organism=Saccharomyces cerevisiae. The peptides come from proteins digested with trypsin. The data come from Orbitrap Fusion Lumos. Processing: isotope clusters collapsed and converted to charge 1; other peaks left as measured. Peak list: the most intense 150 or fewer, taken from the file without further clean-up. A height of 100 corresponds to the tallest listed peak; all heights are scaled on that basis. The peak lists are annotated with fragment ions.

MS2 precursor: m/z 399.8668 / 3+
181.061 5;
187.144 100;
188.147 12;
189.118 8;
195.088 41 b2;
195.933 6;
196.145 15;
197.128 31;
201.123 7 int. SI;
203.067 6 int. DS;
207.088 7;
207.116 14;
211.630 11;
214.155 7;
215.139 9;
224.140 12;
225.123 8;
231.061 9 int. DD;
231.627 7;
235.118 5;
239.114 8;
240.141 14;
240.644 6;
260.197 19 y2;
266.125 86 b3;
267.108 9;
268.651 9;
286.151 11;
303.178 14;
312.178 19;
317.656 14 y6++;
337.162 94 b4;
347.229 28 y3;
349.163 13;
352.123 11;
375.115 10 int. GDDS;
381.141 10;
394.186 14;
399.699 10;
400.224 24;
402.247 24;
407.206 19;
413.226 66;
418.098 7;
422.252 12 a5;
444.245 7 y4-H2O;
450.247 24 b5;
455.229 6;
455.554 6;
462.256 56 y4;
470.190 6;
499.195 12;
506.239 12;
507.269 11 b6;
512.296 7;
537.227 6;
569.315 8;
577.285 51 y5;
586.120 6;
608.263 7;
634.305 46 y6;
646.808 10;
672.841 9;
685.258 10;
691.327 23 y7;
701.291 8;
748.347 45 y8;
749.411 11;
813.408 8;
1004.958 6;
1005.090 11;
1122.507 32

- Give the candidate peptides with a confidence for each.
  GHAALGGGDDSIK [0.99]

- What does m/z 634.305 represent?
  m/z: 634.305 | Ion: y6 | Description: the last 6 residues (GDDSIK), charge 1+

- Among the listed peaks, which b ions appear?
  b2, b3, b4, b5 and b6.

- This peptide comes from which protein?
  Putative zinc metalloproteinase YIL108W (YIL108W, P40483), residues 249 to 261.